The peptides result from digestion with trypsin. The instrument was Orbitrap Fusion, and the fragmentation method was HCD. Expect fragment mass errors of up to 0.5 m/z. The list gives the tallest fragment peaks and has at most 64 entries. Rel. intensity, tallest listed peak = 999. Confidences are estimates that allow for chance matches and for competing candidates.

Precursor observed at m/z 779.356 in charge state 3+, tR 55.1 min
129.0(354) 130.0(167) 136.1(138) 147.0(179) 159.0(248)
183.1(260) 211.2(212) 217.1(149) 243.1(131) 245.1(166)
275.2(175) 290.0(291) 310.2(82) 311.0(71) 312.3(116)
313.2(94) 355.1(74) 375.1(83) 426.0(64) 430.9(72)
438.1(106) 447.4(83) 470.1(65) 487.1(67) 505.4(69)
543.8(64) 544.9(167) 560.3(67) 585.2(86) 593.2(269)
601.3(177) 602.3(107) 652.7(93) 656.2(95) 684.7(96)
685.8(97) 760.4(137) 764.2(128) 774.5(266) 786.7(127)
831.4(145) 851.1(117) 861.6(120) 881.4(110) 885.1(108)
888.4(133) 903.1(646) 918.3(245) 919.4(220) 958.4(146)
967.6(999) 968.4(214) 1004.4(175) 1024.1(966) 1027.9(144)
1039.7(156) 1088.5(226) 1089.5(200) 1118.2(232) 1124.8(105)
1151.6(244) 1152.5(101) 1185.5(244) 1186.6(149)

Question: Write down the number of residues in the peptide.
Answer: It has 21 residues.

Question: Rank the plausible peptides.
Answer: TGMIESNRDFPGLSDDYYGAK
Reliability: almost certain, 99%

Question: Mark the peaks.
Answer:
147.0	y(1)
275.2	y(3)
438.1	y(4)
601.3	y(5)
831.4	y(7)
918.3	y(8)
1088.5	y(10)
544.9	y(10)++
1185.5	y(11)
593.2	y(11)++
903.1	y(16)++
967.6	y(17)++
1024.1	y(18)++
1118.2	y(20)++
159.0	b(2)
290.0	b(3)
1004.4	b(9)
1151.6	b(10)
129.0	y(1)-H2O
375.1	a(4)
136.1	Imm-Y
1152.5	b(10) isotope
1186.6	y(11) isotope

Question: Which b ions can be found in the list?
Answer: b2, b3, b9 and b10.

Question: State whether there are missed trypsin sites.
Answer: Missed cleavage count: 1; located after R8.

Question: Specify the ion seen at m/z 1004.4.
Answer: The peak at m/z 1004.4 belongs to b(9), i.e. the first 9 residues (TGMIESNRD), charge 1+.

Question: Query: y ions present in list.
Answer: y1, y3, y4, y5, y7, y8, y10, y11, y16, y17, y18 and y20.